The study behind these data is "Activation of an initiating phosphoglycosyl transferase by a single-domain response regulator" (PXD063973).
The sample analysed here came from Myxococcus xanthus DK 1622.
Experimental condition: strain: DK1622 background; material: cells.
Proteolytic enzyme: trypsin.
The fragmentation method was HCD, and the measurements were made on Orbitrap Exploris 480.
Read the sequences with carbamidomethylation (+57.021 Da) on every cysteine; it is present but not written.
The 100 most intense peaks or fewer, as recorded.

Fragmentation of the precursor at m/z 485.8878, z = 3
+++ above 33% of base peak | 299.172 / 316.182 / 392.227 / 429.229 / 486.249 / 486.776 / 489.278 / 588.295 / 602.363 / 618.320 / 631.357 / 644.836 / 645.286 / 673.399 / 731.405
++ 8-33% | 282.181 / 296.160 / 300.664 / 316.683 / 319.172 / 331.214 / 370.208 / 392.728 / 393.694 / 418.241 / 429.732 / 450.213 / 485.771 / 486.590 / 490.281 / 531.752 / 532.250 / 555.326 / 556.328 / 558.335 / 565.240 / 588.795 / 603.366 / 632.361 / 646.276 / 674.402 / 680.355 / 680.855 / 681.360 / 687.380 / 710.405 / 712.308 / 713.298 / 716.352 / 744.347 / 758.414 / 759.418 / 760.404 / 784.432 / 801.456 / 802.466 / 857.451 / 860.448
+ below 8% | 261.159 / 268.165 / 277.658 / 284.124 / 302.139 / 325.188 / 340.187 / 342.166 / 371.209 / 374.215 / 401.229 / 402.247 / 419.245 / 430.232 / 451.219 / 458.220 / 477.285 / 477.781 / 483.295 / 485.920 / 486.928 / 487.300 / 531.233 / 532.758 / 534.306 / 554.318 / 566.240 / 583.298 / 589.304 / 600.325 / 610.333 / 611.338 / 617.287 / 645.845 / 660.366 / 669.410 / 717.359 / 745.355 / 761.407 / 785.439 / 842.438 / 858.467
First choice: RMEGGNVFDMGSR - probable, 90%
Modified residues: none | Calculated mass: 1454.6395 Da | Precursor mass error: +1.4 ppm | Bonds covered: 5 of 12 | Source protein: Restriction/modification enzyme (MXAN_1808, Q1DBB9) | Taxon: Myxococcus xanthus | Residues the ladder does not order: R1-G5, N6-V7, G11-R13
Marked peaks: y3 at 319.172, y4 at 450.213, y4 M+1 at 451.219, b5 at 531.233, y5 at 565.240, y5 M+1 at 566.240, y6 at 712.308, a7 at 716.352, a7 M+1 at 717.359, b7 at 744.347, b7 M+1 at 745.355